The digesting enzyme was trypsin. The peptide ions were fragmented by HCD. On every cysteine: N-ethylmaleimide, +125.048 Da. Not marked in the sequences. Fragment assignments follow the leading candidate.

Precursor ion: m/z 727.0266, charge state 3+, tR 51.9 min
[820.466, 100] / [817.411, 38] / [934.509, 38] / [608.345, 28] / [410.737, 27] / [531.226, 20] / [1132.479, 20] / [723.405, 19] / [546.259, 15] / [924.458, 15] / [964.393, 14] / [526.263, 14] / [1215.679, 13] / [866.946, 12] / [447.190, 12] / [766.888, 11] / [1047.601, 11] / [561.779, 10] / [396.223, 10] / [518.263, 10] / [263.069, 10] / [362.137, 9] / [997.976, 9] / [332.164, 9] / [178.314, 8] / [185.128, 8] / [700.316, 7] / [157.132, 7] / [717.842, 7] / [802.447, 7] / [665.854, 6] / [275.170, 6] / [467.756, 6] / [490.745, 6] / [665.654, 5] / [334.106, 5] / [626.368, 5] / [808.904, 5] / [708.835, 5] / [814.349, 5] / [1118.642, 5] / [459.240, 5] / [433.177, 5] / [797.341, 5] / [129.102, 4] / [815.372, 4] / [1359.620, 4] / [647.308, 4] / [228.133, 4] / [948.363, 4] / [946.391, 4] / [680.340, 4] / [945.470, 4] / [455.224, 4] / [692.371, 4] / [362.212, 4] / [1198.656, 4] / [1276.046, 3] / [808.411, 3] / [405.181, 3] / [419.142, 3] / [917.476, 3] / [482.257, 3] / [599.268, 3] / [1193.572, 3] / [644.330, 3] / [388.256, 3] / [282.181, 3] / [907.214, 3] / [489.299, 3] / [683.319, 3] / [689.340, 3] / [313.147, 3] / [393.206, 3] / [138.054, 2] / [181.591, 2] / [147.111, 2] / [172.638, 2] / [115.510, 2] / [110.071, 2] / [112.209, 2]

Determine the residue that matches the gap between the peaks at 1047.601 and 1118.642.
Measured gap 71.041 versus residue mass 71.037: a match to alanine (A).

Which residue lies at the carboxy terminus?
K = lysine.

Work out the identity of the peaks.
147.11 → y1 +K
275.17 → y3 +GA
388.26 → y4 +L
489.30 → y5 +T
626.37 → y6 +H
723.41 → y7 +P
362.21 → y7^2+
820.47 → y8 +P
410.74 → y8^2+
934.51 → y9 +N
467.76 → y9^2+
1047.60 → y10 +L
1118.64 → y11 +A
1215.68 → y12 +P
608.35 → y12^2+
665.85 → y13^2+ +D
766.89 → y15^2+ +SD
817.41 → y16^2+ +T
866.95 → y17^2+ +V
924.46 → y18^2+ +D
997.98 → y19^2+ +M[+15.9949]
665.65 → y19^3+
185.13 → b2 +LA
332.16 → b3 +M[+15.9949]
447.19 → b4 +D
546.26 → b5 +V
647.31 → b6 +T
964.39 → b9 +SDD
1132.48 → b11 +PA
1359.62 → b13 +LN
129.10 → y1-H2O
802.45 → y8-H2O
917.48 → y9-NH3
459.24 → y9-NH3^2+
1198.66 → y12-NH3
808.41 → y16-H2O^2+
808.90 → y16-NH3^2+
482.26 → b5-CH4SO
946.39 → b9-H2O
157.13 → a2
518.26 → a5
228.13 → internal LN
263.07 → internal M[+15.9949]D
282.18 → internal PAL
334.11 → internal AM[+15.9949]D
362.14 → internal M[+15.9949]DV
396.22 → internal PALN
419.14 → internal TSDD
433.18 → internal AM[+15.9949]DV
110.07 → imm H

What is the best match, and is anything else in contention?
LAM[+15.9949]DVTSDDPALNPPHTLGAK
Confidence: high, 99%